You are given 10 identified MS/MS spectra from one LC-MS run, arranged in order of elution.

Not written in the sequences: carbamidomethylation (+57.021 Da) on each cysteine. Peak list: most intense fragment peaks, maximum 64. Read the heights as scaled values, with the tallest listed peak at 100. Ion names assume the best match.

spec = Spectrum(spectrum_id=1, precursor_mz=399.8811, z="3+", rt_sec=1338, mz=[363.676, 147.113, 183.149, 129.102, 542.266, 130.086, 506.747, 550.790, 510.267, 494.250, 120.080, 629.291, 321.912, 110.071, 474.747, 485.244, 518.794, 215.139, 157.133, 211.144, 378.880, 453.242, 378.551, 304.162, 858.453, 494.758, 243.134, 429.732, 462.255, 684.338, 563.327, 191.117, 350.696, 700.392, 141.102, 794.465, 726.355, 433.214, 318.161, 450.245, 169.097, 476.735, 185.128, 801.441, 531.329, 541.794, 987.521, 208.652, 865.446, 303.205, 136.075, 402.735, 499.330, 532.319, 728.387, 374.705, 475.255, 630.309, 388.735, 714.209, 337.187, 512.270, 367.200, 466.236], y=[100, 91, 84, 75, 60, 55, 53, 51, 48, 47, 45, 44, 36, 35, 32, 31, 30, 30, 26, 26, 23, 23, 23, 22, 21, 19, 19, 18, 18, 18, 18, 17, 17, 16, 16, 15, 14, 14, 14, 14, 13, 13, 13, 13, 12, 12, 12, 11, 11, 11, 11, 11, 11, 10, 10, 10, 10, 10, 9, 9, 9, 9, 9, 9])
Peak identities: y1 (147.11), y3 (303.21), y4 (450.25), y5 (563.33), y6 (700.39), y6++ (350.70), y7 (801.44), y8 (858.45), y8++ (429.73), y9++ (494.25), y10++ (550.79), b2 (211.14), b6++ (318.16), b7++ (374.71), b9++ (476.74), y1-H2O (129.10), y1-NH3 (130.09), y4-NH3 (433.21), y5-CH4SO (499.33), y9-CH4SO++ (462.26), y9-H2O++ (485.24), y10-CH4SO++ (518.79), y10-H2O++ (541.79), a2 (183.15), p-CH4SO+++ (378.55), immonium H (110.07)
Putative peptide: PLEGTHLM[Oxidation]GVK
Match confidence: 99%
Mods: oxidation on M8 | Cleavages seen: 10 of 10 | Taxon: Homo sapiens

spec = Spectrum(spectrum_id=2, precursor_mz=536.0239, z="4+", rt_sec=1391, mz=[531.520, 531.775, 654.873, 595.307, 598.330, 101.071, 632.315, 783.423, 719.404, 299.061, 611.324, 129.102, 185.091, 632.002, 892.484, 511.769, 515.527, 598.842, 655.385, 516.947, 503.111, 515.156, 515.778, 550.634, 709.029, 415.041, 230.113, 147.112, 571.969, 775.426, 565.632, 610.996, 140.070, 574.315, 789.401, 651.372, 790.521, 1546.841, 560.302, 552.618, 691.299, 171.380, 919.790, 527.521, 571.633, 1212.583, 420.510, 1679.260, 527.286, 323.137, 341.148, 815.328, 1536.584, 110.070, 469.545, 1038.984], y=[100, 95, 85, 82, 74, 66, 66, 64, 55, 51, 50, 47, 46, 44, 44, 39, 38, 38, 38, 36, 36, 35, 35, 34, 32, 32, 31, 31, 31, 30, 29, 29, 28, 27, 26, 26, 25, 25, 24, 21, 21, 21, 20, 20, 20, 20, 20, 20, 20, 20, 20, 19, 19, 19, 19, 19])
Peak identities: y1 (147.11), y9++ (598.33), y10++ (654.87), y11++ (719.40), y12++ (783.42), y13+++ (571.63), y14+++ (595.31), b2 (230.11), y1-H2O (129.10), b3-NH3 (341.15), b7-H2O (815.33), a1 (101.07), p-H2O++++ (531.52), p-NH3++++ (531.78), immonium H (110.07), y13+++ isotope (571.97)
Putative peptide: QTQAM[Oxidation]QELHRVELEREK
Match confidence: 99%
Mods: oxidation on M5 | Cleavages seen: 8 of 16 | Taxon: Homo sapiens

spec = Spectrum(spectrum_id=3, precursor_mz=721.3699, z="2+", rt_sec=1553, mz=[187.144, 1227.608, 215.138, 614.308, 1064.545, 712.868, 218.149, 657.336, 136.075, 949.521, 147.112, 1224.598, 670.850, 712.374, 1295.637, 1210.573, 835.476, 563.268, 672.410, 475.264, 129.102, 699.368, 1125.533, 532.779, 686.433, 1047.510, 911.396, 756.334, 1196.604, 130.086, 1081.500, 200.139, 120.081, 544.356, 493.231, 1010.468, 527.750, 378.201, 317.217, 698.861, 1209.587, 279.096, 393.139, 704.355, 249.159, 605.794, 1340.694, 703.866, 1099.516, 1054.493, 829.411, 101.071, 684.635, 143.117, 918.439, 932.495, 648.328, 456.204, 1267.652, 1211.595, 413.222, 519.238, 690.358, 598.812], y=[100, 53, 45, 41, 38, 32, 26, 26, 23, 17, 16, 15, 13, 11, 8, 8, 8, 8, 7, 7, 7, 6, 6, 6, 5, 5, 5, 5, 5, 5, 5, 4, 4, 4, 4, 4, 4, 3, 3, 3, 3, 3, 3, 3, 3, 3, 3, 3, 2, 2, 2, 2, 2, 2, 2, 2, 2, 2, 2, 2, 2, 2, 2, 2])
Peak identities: y1 (147.11), y2 (218.15), y3 (317.22), y5 (544.36), y6 (672.41), y7 (835.48), y8 (949.52), y8++ (475.26), y9 (1064.55), y9++ (532.78), y10 (1227.61), y10++ (614.31), y11 (1340.69), y11++ (670.85), b2 (215.14), b3 (378.20), b4 (493.23), b8 (1054.49), b8++ (527.75), b9 (1125.53), b9++ (563.27), b10 (1224.60), b11 (1295.64), b11++ (648.33), y1-H2O (129.10), y1-NH3 (130.09), y2-H2O (200.14), y8-NH3 (932.50), y9-NH3 (1047.51), y10-H2O (1209.59), y10-NH3 (1210.57), y10-NH3++ (605.79), b8-NH3++ (519.24), a2 (187.14), a10 (1196.60), p-H2O++ (712.37), internal-YD (279.10), internal-YDN (393.14), immonium Q (101.07), immonium Y (136.08)
Putative peptide: TLYDNYQRAVAK
Match confidence: 99%
Mods: none | Cleavages seen: 11 of 11 | Taxon: Homo sapiens

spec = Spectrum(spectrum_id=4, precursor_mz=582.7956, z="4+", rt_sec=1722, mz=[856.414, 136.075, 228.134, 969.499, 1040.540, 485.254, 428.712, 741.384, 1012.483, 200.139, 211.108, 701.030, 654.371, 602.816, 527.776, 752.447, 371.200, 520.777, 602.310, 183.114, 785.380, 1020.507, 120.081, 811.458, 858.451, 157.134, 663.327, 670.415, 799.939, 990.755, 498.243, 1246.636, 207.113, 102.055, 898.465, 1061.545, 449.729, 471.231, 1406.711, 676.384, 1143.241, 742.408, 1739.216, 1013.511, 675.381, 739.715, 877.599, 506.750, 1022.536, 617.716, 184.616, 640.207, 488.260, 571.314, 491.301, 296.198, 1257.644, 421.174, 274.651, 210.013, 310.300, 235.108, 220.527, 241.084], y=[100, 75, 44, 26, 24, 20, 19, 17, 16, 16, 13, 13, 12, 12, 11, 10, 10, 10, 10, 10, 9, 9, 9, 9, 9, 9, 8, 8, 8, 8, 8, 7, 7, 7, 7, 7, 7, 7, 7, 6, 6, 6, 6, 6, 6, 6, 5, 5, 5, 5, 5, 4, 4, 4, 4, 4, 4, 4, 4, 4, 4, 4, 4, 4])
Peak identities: y4 (491.30), y6 (741.38), y6++ (371.20), y7 (856.41), y7++ (428.71), y8 (969.50), y8++ (485.25), y9 (1040.54), y9++ (520.78), y10++ (602.31), y17+++ (663.33), b2 (228.13), b9++ (527.78), y9-H2O (1022.54), b2-NH3 (211.11), b14-H2O++ (785.38), a2 (200.14), internal-AY-CO (207.11), internal-AY (235.11), internal-DAYA (421.17), internal-ARNE (471.23), immonium E (102.06), immonium Y (136.08), y10++ isotope (602.82)
Putative peptide: LNIARNEQDAYAIN[Deamidated]SYTRSK
Match confidence: 90%
Mods: deamidation on N14 | Cleavages seen: 9 of 19 | Taxon: Homo sapiens

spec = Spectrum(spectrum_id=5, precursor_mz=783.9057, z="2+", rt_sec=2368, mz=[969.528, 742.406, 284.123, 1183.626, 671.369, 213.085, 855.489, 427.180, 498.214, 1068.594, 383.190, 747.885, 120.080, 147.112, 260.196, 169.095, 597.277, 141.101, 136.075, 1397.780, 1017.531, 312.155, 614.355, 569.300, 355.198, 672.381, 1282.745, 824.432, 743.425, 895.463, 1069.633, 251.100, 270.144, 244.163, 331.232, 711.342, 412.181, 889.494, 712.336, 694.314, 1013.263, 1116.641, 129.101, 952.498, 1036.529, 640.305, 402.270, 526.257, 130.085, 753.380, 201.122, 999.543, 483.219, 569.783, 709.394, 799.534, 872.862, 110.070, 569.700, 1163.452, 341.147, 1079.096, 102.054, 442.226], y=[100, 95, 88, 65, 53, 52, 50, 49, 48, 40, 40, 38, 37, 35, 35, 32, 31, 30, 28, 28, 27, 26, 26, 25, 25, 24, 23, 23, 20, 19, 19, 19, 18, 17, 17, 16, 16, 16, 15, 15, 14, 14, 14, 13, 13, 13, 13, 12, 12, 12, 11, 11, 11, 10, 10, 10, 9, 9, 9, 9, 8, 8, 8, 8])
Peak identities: y1 (147.11), y2 (260.20), y3 (331.23), y4 (402.27), y6 (614.36), y7 (671.37), y8 (742.41), y9 (855.49), y10 (969.53), y11 (1068.59), y12 (1183.63), y15++ (747.89), b2 (169.10), b3 (284.12), b4 (383.19), b5 (498.21), b6 (597.28), b9 (895.46), y1-H2O (129.10), y1-NH3 (130.09), y10-NH3 (952.50), b7-NH3 (694.31), a2 (141.10), a4 (355.20), internal-PD (213.09), internal-PDV (312.16), internal-AGPD (341.15), internal-PDVD (427.18), internal-DVNI (442.23)
Putative peptide: APDVDVNIAGPDAALK isolated at M+1
Match confidence: 90%
Mods: none | Cleavages seen: 14 of 15 | Taxon: Homo sapiens

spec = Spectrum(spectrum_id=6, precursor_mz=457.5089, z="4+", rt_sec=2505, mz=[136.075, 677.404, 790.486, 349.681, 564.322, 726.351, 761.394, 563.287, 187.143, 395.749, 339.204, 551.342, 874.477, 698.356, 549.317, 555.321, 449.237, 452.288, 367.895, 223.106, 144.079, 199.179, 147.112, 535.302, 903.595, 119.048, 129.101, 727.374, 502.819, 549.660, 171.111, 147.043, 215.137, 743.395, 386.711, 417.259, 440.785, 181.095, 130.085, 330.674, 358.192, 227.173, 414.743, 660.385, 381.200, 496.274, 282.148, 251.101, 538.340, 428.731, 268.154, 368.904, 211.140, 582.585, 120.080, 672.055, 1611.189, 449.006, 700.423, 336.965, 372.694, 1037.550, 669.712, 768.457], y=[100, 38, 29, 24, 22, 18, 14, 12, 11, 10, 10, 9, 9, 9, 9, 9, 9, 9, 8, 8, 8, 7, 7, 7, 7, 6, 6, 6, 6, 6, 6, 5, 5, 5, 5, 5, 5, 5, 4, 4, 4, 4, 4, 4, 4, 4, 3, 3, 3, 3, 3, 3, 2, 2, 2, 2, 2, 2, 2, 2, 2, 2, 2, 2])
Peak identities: y1 (147.11), y4 (417.26), y5 (564.32), y6 (677.40), y6++ (339.20), y7 (790.49), y7++ (395.75), y8++ (452.29), y9++ (502.82), y10++ (551.34), y10+++ (367.90), y15+++ (555.32), b2 (251.10), b5 (563.29), b5++ (282.15), b6 (726.35), y1-H2O (129.10), y1-NH3 (130.09), y6-NH3 (660.39), a2 (223.11), a6 (698.36), internal-TL-CO (187.14), internal-LL-CO (199.18), internal-TL (215.14), internal-LL (227.17), immonium F (120.08), immonium Y (136.08)
Putative peptide: YSVRGYPTLLLFRGGK
Match confidence: 99%
Mods: none | Cleavages seen: 11 of 15 | Taxon: Homo sapiens

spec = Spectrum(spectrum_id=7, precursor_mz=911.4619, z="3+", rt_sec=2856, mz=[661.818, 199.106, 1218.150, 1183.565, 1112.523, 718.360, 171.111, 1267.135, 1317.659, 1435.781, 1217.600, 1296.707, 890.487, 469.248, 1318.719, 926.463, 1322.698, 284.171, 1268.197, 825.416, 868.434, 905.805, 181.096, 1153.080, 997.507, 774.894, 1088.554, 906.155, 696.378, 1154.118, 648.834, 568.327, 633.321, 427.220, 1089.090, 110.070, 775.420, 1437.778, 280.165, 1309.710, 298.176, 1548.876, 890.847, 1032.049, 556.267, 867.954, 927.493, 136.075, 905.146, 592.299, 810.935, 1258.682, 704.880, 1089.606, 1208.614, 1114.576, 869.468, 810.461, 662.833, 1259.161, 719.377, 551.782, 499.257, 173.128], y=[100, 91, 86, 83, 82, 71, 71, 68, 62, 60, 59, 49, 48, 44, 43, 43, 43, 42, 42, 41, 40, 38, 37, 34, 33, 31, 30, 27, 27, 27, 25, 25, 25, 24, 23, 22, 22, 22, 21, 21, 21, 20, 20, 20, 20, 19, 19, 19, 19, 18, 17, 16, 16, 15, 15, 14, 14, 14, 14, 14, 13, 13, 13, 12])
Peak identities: y2 (284.17), y4 (469.25), y5 (568.33), y6 (696.38), y7 (825.42), y8 (926.46), y9 (997.51), y9++ (499.26), y10 (1112.52), y11 (1183.57), y11++ (592.30), y12++ (648.83), y19++ (1088.55), y20++ (1153.08), y21++ (1217.60), y22++ (1267.14), y23++ (1317.66), b2 (199.11), b3 (298.18), b4 (427.22), b5 (556.27), b9++ (551.78), b10++ (633.32), b11++ (661.82), b12++ (718.36), b13++ (774.89), b15++ (867.95), y21-H2O++ (1208.61), b2-H2O (181.10), b3-H2O (280.17), a2 (171.11), immonium H (110.07), immonium Y (136.08)
Putative peptide: PTVEELYRNYGILADATEQVGQHK isolated at M+1
Match confidence: 90%
Mods: none | Cleavages seen: 18 of 23 | Taxon: Homo sapiens

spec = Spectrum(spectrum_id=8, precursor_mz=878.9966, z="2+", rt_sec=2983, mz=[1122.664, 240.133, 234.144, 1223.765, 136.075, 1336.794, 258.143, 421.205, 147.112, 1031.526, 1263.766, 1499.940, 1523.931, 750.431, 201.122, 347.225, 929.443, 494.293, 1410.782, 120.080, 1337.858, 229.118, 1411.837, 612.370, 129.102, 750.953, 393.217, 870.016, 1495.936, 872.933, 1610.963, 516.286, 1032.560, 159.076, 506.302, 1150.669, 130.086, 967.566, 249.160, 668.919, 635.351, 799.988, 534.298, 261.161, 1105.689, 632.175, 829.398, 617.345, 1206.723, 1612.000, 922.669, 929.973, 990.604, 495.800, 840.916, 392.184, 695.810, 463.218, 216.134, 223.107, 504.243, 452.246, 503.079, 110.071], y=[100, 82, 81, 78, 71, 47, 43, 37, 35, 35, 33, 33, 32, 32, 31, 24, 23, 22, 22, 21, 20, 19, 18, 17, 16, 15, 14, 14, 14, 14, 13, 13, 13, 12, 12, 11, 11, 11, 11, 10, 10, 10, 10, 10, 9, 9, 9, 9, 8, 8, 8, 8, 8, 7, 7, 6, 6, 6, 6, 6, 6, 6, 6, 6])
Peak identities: y1 (147.11), y2 (234.14), y3 (347.23), y4 (494.29), y9 (1122.66), y10++ (612.37), y11 (1336.79), y12++ (750.43), b2 (159.08), b3 (258.14), b4 (421.21), b5 (534.30), b6 (635.35), b12 (1410.78), y1-H2O (129.10), y1-NH3 (130.09), y2-H2O (216.13), b3-H2O (240.13), b5-H2O (516.29), internal-TV (201.12), internal-IF (261.16), immonium F (120.08), immonium Y (136.08)
Putative peptide: GTVYLTPYRVIFLSK
Match confidence: 99%
Mods: none | Cleavages seen: 9 of 14 | Taxon: Homo sapiens

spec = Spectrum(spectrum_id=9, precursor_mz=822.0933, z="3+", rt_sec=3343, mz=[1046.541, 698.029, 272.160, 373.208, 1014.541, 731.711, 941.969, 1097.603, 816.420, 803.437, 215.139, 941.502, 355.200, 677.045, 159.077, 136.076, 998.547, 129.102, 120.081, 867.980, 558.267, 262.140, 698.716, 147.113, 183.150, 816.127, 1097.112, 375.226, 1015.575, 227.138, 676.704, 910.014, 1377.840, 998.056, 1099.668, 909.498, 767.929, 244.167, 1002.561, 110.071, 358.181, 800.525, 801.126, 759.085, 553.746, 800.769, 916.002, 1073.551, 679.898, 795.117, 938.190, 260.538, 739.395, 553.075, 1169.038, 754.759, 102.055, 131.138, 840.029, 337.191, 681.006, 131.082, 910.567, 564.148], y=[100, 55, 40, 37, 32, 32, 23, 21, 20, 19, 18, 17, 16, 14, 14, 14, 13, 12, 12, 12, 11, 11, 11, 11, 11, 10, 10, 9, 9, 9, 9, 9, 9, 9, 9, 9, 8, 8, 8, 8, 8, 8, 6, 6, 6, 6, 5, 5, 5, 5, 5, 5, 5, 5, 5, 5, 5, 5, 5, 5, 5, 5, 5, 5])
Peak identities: y1 (147.11), y2 (262.14), y3 (375.23), y16++ (803.44), y20++ (1046.54), y21+++ (731.71), b2 (159.08), b3 (272.16), b4 (373.21), y1-H2O (129.10), y20-CH4SO++ (1014.54), b4-H2O (355.20), a2 (131.08), a3 (244.17), p-CH4SO+++ (800.77), p-NH3+++ (816.42), internal-PLM[Oxidation] (358.18), immonium E (102.06), immonium Y (136.08)
Putative peptide: TGLTPLM[Oxidation]EAASGGYAEVGRVLLDK
Match confidence: 90%
Mods: oxidation on M7 | Cleavages seen: 7 of 23

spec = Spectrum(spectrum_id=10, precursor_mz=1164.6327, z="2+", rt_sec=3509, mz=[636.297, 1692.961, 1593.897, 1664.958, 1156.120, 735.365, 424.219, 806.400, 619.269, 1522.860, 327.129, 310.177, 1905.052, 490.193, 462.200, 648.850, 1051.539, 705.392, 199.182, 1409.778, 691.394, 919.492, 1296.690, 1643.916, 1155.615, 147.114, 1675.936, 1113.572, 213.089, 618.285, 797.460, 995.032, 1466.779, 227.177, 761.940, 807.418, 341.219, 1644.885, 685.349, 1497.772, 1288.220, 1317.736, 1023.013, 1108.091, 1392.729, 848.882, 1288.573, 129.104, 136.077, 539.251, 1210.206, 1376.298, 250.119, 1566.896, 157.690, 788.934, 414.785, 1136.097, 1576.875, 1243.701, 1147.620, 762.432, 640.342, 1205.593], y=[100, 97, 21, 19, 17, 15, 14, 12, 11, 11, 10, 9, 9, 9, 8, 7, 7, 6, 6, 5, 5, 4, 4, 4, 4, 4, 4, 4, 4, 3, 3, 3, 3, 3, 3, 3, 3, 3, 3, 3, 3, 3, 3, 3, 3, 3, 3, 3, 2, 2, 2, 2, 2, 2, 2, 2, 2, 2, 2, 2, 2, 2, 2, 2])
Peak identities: y1 (147.11), y2 (310.18), y3 (424.22), y4 (539.25), y5 (636.30), y6 (735.37), y7 (806.40), y8 (919.49), y11 (1317.74), y14 (1643.92), y18++ (1051.54), y19++ (1108.09), b2 (227.18), b3 (341.22), b6 (685.35), b11 (1296.69), b11++ (648.85), b12 (1409.78), b12++ (705.39), b13 (1522.86), b13++ (761.94), b14 (1593.90), b14++ (797.46), b15 (1692.96), b17 (1905.05), y1-H2O (129.10), y5-H2O (618.29), y5-NH3 (619.27), b11-NH3++ (640.34), b12-NH3 (1392.73), b14-NH3 (1576.88), b14-NH3++ (788.93), b15-NH3 (1675.94), a2 (199.18), p-H2O++ (1155.62), p-NH3++ (1156.12), internal-PD (213.09), internal-PDN (327.13), internal-PDNY (490.19), immonium Y (136.08)
Putative peptide: IINNTENLVRELLAVPDNYK
Match confidence: 99%
Mods: none | Cleavages seen: 14 of 19 | Taxon: Homo sapiens

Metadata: The biological material was derived from Homo sapiens. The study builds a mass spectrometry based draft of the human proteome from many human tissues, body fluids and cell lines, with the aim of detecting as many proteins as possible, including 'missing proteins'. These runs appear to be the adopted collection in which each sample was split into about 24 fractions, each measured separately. The protein sample was treated with trypsin for digestion. Fragmented by HCD.